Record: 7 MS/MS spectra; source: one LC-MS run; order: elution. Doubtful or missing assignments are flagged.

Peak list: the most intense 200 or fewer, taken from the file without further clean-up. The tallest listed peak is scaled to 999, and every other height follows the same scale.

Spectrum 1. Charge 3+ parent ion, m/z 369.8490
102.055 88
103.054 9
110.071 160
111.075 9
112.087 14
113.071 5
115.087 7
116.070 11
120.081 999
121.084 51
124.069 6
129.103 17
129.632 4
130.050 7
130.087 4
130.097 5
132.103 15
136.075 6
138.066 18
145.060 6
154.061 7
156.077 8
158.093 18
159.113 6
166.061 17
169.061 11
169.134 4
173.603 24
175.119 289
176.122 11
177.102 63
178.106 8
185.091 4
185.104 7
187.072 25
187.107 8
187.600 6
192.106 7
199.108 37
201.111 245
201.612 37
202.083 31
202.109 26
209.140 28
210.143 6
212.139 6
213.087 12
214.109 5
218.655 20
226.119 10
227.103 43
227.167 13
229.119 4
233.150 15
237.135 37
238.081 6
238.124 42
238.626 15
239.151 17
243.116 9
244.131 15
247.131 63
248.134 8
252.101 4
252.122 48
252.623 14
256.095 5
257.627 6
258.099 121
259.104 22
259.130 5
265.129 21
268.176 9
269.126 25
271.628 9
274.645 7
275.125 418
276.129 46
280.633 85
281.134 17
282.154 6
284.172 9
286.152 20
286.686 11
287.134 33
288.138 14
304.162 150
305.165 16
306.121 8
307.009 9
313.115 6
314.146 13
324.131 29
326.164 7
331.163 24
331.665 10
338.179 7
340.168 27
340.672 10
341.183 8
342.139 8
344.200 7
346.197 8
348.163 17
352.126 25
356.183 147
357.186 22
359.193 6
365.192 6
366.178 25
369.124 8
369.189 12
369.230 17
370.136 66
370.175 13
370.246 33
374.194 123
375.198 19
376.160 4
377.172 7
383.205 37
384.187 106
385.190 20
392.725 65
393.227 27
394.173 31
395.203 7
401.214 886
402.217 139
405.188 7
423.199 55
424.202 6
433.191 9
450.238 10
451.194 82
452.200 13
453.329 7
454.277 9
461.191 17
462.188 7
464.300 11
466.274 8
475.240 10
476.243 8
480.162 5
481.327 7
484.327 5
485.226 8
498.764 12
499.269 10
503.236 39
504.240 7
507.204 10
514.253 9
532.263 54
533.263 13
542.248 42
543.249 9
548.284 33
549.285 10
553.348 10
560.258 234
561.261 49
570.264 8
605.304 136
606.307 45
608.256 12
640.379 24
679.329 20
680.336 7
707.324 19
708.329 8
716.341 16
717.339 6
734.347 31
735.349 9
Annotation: 175.119 -> y1, 304.162 -> y2, 401.214 -> y3, 201.111 -> y3^2, 548.284 -> y4, 274.645 -> y4^2, 605.304 -> y5, 734.347 -> y6, 275.125 -> b2, 138.066 -> b2^2, 374.194 -> b3, 187.600 -> b3^2, 503.236 -> b4, 252.122 -> b4^2, 560.258 -> b5, 280.633 -> b5^2, 707.324 -> b6, 158.093 -> y1-17, 286.152 -> y2-18, 287.134 -> y2-17, 383.205 -> y3-18, 384.187 -> y3-17, 192.106 -> y3-18^2, 716.341 -> y6-18, 356.183 -> b3-18, 485.226 -> b4-18, 243.116 -> b4-18^2, 542.248 -> b5-18, 271.628 -> b5-18^2, 247.131 -> a2, 346.197 -> a3, 475.240 -> a4, 532.263 -> a5, 679.329 -> a6, 169.061 -> int EG-18, 187.072 -> int EG, 199.108 -> int PE-28, 209.140 -> int HV-28, 227.103 -> int PE, 229.119 -> int VE, 237.135 -> int HV, 366.178 -> int HVE, 423.199 -> int HVEG, 102.055 -> imm(E), 110.071 -> imm(H), 112.087 -> imm(R-17), 120.081 -> imm(F), 111.075 -> imm(H) M+1, 121.084 -> imm(F) M+1, 176.122 -> y1 M+1, 201.612 -> y3^2 M+1, 210.143 -> int HV-28 M+1, 248.134 -> a2 M+1, 252.623 -> b4^2 M+1, 276.129 -> b2 M+1, 281.134 -> b5^2 M+1, 288.138 -> y2-17 M+1, 305.165 -> y2 M+1, 357.186 -> b3-18 M+1, 375.198 -> b3 M+1, 385.190 -> y3-17 M+1, 402.217 -> y3 M+1, 424.202 -> int HVEG M+1, 504.240 -> b4 M+1, 533.263 -> a5 M+1, 543.249 -> b5-18 M+1, 549.285 -> y4 M+1, 561.261 -> b5 M+1, 606.307 -> y5 M+1, 680.336 -> a6 M+1, 708.329 -> b6 M+1, 717.339 -> y6-18 M+1, 735.349 -> y6 M+1
What it could be:
  HHVEGFPER (prob. 99%)

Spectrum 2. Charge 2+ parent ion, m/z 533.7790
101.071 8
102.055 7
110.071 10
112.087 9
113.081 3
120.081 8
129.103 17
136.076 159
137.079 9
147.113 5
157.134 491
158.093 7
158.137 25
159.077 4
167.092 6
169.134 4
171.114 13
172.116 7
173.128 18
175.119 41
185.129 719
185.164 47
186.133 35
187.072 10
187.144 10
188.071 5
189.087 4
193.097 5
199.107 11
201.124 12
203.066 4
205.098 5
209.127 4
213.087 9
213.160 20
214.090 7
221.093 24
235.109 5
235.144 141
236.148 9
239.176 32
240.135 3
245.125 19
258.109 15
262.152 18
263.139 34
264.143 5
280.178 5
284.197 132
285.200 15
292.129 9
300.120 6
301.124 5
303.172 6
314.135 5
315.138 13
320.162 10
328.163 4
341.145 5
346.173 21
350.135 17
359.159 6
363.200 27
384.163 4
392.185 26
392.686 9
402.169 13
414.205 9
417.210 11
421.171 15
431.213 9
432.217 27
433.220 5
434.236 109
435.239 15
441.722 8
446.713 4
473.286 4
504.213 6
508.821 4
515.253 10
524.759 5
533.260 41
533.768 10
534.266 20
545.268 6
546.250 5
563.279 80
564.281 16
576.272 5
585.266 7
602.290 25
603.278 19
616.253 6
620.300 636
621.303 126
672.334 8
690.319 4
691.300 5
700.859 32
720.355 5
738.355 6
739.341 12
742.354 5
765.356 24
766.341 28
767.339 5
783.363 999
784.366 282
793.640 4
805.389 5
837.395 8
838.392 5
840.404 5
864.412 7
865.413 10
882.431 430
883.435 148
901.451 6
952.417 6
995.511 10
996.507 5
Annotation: 175.119 -> y1, 262.152 -> y2, 363.200 -> y3, 434.236 -> y4, 563.279 -> y5, 620.300 -> y6, 783.363 -> y7, 392.185 -> y7^2, 882.431 -> y8, 441.722 -> y8^2, 995.511 -> y9, 185.129 -> b2, 284.197 -> b3, 158.093 -> y1-17, 245.125 -> y2-17, 346.173 -> y3-17, 417.210 -> y4-17, 545.268 -> y5-18, 546.250 -> y5-17, 602.290 -> y6-18, 603.278 -> y6-17, 765.356 -> y7-18, 766.341 -> y7-17, 865.413 -> y8-17, 157.134 -> a2, 159.077 -> int GE-28, 185.164 -> int LV-28, 187.072 -> int GE, 189.087 -> int TS, 193.097 -> int YG-28, 213.160 -> int LV, 221.093 -> int YG, 235.144 -> int VY-28, 258.109 -> int GEA, 263.139 -> int VY, 320.162 -> int VYG, 350.135 -> int YGE, 359.159 -> int GEAT, 421.171 -> int YGEA, 102.055 -> imm(E), 112.087 -> imm(R-17), 136.076 -> imm(Y), 137.079 -> imm(Y) M+1, 158.137 -> a2 M+1, 186.133 -> b2 M+1, 236.148 -> int VY-28 M+1, 264.143 -> int VY M+1, 285.200 -> b3 M+1, 392.686 -> y7^2 M+1, 435.239 -> y4 M+1, 564.281 -> y5 M+1, 621.303 -> y6 M+1, 767.339 -> y7-17 M+1, 784.366 -> y7 M+1, 883.435 -> y8 M+1, 996.507 -> y9 M+1
What it could be:
  ALVYGEATSR (prob. 99%)

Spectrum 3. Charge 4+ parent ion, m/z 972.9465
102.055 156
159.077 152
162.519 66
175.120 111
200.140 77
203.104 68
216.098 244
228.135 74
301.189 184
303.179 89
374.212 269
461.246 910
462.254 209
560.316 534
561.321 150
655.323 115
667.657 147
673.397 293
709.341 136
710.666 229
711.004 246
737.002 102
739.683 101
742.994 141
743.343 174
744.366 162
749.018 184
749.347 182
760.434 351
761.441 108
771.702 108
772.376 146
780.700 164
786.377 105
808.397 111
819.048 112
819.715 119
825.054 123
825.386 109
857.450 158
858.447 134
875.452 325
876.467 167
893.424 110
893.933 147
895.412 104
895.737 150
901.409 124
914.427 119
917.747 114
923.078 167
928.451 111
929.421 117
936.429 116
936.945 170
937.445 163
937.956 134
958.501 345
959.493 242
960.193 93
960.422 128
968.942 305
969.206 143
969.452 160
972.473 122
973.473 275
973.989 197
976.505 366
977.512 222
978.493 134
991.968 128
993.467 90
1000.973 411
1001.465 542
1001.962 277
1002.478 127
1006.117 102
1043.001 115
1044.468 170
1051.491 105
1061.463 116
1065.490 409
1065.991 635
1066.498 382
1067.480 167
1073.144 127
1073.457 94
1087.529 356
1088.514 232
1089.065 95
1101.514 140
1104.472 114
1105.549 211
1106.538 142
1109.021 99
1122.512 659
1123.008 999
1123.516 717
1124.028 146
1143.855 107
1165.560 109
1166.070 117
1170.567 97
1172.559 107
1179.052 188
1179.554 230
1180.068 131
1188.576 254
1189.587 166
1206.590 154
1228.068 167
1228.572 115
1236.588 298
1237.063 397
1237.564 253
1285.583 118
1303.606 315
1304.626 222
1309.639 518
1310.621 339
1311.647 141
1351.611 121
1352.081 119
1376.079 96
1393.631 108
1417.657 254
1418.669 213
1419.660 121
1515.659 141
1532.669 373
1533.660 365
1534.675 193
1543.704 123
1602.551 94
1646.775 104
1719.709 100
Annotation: no ion series assigned
What it could be: unassigned

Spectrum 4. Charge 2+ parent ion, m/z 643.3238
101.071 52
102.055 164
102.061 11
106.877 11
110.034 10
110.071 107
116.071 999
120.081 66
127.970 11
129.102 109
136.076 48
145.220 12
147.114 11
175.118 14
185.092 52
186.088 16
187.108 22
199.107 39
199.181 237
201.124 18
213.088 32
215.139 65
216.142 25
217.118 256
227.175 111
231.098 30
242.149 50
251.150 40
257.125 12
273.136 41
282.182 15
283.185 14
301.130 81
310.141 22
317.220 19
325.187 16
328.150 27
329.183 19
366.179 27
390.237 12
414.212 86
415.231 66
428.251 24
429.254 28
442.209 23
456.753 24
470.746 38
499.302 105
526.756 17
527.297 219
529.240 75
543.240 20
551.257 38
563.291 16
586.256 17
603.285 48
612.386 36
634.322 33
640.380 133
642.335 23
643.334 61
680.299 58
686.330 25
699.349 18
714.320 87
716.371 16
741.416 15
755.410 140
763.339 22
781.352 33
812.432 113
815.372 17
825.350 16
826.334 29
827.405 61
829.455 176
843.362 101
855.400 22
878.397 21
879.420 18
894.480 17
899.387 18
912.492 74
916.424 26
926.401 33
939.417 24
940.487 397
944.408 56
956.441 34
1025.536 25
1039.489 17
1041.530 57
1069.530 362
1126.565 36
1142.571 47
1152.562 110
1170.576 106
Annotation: 116.071 -> y1, 217.118 -> y2, 227.175 -> b2, 390.237 -> b3, 527.297 -> b4, 640.380 -> b5, 755.410 -> b6, 812.432 -> b7, 940.487 -> b8, 470.746 -> b8^2, 1069.530 -> b9, 1170.576 -> b10, 199.107 -> y2-18, 328.150 -> y3-18, 878.397 -> y8-18, 526.756 -> b9-17^2, 1152.562 -> b10-18, 199.181 -> a2, 499.302 -> a4, 612.386 -> a5, 912.492 -> a8, 1041.530 -> a9, 634.322 -> precursor-18^2, 186.088 -> int GQ, 213.088 -> int ET-18, 231.098 -> int ET, 251.150 -> int HL, 273.136 -> int YH-28, 301.130 -> int YH, 366.179 -> int HLD, 414.212 -> int IYH, 529.240 -> int YHLD, 101.071 -> imm(Q), 102.055 -> imm(E), 110.071 -> imm(H), 136.076 -> imm(Y)
What it could be:
  IIYHLDGQETP (prob. 99%)

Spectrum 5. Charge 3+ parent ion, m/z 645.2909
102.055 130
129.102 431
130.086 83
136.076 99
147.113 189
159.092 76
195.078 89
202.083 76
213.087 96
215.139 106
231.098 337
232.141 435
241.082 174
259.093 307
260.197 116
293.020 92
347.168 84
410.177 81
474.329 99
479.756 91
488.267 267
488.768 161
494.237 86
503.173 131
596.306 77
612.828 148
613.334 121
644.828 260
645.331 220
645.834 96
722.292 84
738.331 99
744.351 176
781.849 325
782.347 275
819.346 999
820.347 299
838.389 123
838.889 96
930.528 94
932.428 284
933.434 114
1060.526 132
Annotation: 232.141 -> y2, 347.168 -> y3, 494.237 -> y4, 722.292 -> y5, 819.346 -> y6, 410.177 -> y6^2, 932.428 -> y7, 1060.526 -> y8, 738.331 -> y12^2, 781.849 -> y13^2, 838.389 -> y14^2, 259.093 -> b2, 241.082 -> b2-18, 102.055 -> a1, 231.098 -> a2, 782.347 -> y13^2 M+1, 820.347 -> y6 M+1, 838.889 -> y14^2 M+1, 933.434 -> y7 M+1
What it could be:
  EEISDDNAKLPC[+125.0477]FN[+0.9840]GR (prob. 90%)

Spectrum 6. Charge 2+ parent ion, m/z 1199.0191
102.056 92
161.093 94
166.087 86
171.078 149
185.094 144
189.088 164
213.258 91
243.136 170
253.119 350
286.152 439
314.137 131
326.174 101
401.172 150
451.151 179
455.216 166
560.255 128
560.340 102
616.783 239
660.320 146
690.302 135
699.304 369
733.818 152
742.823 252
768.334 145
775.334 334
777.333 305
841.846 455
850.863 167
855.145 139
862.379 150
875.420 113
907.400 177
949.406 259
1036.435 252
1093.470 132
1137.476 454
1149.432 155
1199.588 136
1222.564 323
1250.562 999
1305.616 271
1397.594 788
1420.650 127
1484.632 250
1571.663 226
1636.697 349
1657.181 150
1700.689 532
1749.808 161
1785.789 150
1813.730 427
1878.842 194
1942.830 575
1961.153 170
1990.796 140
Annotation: 166.087 -> y1, 253.119 -> y2, 455.216 -> y4, 286.152 -> b2, 660.320 -> b6, 775.334 -> b7, 862.379 -> b8, 949.406 -> b9, 1036.435 -> b10, 1137.476 -> b11, 1250.562 -> b12, 1397.594 -> b13, 699.304 -> b13^2, 1484.632 -> b14, 742.823 -> b14^2, 1571.663 -> b15, 1700.689 -> b16, 850.863 -> b16^2, 907.400 -> b17^2, 1942.830 -> b18, 616.783 -> b12-18^2, 690.302 -> b13-18^2, 733.818 -> b14-18^2, 777.333 -> b15-18^2, 841.846 -> b16-18^2, 1878.842 -> b18-64, 1222.564 -> a12, 161.093 -> int ST-28, 171.078 -> int ST-18, 189.088 -> int ST, 243.136 -> int EL, 451.151 -> int M[Oxidation]SSE, 102.056 -> imm(E)
What it could be:
  REPGGYDSSSTLM[Oxidation]SSELETTSF (prob. 99%)

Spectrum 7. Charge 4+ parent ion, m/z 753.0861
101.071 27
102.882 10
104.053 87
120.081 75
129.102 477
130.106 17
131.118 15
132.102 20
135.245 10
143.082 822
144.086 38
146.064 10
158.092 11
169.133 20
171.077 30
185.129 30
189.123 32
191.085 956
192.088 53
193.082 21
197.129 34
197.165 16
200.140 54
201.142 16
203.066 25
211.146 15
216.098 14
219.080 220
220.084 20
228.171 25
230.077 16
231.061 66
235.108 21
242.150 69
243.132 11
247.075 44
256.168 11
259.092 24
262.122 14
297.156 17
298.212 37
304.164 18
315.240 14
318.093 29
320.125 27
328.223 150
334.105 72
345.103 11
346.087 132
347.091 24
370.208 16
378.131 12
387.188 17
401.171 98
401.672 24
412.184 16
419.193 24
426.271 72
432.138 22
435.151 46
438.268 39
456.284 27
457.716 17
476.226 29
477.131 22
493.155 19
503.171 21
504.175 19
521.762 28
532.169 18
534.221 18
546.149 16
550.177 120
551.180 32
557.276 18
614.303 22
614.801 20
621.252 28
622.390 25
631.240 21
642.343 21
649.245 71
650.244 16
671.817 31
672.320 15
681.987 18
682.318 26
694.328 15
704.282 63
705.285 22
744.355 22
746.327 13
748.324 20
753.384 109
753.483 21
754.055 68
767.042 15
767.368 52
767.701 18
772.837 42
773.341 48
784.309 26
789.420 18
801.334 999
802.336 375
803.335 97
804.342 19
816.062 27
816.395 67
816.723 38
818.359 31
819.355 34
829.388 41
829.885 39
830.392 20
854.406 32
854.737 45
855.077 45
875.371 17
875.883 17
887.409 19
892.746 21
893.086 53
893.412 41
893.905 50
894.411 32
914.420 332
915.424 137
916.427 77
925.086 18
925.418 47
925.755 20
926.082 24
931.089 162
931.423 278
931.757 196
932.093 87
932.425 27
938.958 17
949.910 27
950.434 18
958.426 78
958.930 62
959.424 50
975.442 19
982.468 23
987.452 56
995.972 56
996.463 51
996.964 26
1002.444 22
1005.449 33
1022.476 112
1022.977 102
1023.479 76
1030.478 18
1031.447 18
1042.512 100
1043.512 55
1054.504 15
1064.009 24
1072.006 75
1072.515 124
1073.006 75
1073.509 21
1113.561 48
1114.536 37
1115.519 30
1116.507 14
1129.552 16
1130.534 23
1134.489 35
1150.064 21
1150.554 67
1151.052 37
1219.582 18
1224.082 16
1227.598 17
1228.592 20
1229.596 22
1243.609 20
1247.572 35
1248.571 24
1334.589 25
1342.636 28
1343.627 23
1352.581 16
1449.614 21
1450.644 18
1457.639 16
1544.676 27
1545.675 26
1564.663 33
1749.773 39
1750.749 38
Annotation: 476.226 -> y4, 704.282 -> y5, 801.334 -> y6, 401.171 -> y6^2, 914.420 -> y7, 457.716 -> y7^2, 1042.512 -> y8, 521.762 -> y8^2, 1113.561 -> y9, 557.276 -> y9^2, 1227.598 -> y10, 614.303 -> y10^2, 1342.636 -> y11, 671.817 -> y11^2, 1457.639 -> y12, 1544.676 -> y13, 772.837 -> y13^2, 829.388 -> y14^2, 893.905 -> y15^2, 958.426 -> y16^2, 1022.476 -> y17^2, 681.987 -> y17^3, 1072.006 -> y18^2, 1150.064 -> y20^2, 767.042 -> y20^3, 816.062 -> y21^3, 854.406 -> y22^3, 892.746 -> y23^3, 931.089 -> y24^3, 219.080 -> b2, 334.105 -> b3, 1352.581 -> b12, 158.092 -> y1-17, 784.309 -> y6-17, 949.910 -> y16-17^2, 546.149 -> b5-18, 191.085 -> a2, 200.140 -> int AK, 203.066 -> int SD, 211.146 -> int LP, 228.171 -> int VK, 230.077 -> int DN, 231.061 -> int DD, 243.132 -> int EI, 247.075 -> int MD, 259.092 -> int EE, 304.164 -> int FGV, 318.093 -> int SDD, 320.125 -> int DFG, 345.103 -> int DDN, 346.087 -> int DDD, 378.131 -> int DDF, 387.188 -> int KEE, 419.193 -> int DFGV, 432.138 -> int SDDN, 435.151 -> int DDFG, 456.284 -> int VVKE, 477.131 -> int MDDD, 493.155 -> int DDDF, 104.053 -> imm(M), 120.081 -> imm(F), 192.088 -> a2 M+1, 201.142 -> int AK M+1, 220.084 -> b2 M+1, 347.091 -> int DDD M+1, 401.672 -> y6^2 M+1, 614.801 -> y10^2 M+1, 672.320 -> y11^2 M+1, 682.318 -> y17^3 M+1, 705.285 -> y5 M+1, 773.341 -> y13^2 M+1, 802.336 -> y6 M+1, 803.335 -> y6 M+2, 804.342 -> y6 M+3, 816.395 -> y21^3 M+1, 816.723 -> y21^3 M+2, 829.885 -> y14^2 M+1, 830.392 -> y14^2 M+2, 854.737 -> y22^3 M+1, 855.077 -> y22^3 M+2, 893.086 -> y23^3 M+1, 894.411 -> y15^2 M+1, 915.424 -> y7 M+1, 916.427 -> y7 M+2, 931.423 -> y24^3 M+1, 931.757 -> y24^3 M+2, 932.093 -> y24^3 M+3, 958.930 -> y16^2 M+1, 959.424 -> y16^2 M+2, 1022.977 -> y17^2 M+1, 1023.479 -> y17^2 M+2, 1043.512 -> y8 M+1, 1072.515 -> y18^2 M+1, 1228.592 -> y10 M+1, 1229.596 -> y10 M+2, 1545.675 -> y13 M+1
What it could be:
  SMDDDFGVVKEEISDDNAKLPC[+125.0477]FN[-17.0265]GR (prob. 35%)
  something unlisted (prob. 65%)

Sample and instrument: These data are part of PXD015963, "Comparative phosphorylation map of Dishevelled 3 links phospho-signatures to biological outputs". The sample analysed here came from Homo sapiens. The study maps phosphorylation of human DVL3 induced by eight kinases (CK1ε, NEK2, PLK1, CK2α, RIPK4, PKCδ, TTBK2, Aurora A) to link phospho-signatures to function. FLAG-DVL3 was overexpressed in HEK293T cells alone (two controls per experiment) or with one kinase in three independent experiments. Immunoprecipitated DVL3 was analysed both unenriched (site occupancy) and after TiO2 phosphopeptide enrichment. FLAG-DVL3 immunoprecipitation, SDS-PAGE band excision, trypsin then chymotrypsin in-gel digestion; 1/10 analysed directly, 9/10 TiO2 phosphopeptide enriched; nanoLC C18 65 min gradient, Orbitrap Elite top10 DDA with HCD. Protease: trypsin. Instrument and fragmentation method: LTQ Orbitrap Elite, HCD.